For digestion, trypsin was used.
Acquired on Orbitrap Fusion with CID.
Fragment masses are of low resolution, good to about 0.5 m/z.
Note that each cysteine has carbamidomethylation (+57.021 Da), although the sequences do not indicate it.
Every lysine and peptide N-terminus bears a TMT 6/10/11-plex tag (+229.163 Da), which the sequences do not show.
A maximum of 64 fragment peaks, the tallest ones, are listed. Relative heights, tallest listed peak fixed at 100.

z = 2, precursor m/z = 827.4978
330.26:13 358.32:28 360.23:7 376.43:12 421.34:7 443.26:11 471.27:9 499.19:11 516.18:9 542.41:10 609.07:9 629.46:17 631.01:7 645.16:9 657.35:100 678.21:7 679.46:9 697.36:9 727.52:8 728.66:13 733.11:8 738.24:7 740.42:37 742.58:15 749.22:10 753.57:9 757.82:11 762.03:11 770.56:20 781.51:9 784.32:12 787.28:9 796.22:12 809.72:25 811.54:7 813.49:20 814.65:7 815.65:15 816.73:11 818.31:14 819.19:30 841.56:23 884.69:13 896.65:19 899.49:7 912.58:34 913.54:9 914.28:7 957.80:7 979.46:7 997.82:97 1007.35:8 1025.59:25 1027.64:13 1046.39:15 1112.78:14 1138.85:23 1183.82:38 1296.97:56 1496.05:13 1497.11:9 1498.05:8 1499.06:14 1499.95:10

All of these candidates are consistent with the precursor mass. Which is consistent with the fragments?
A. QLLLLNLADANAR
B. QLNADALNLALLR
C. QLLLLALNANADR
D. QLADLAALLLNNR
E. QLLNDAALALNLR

Option D: QLADLAALLLNNR. Matches (b and y ions) = 7 for A, 4 for B, 7 for C, 20 for D and 9 for E.

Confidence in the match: 99%
Peak annotations: {"a1": 330.26, "b1": 358.32, "a2 or y8(2+)": 443.26, "b2": 471.27, "y4": 516.18, "b3": 542.41, "y5": 629.46, "b4": 657.35, "y6": 742.58, "b5-NH3": 753.57, "b5": 770.56, "y7": 813.49, "y7 iso1": 814.65, "b6": 841.56, "y8": 884.69, "b7": 912.58, "b7 iso1": 913.54, "y9": 997.82, "b8": 1025.59, "y10": 1112.78, "b9": 1138.85, "y11": 1183.82, "y12": 1296.97}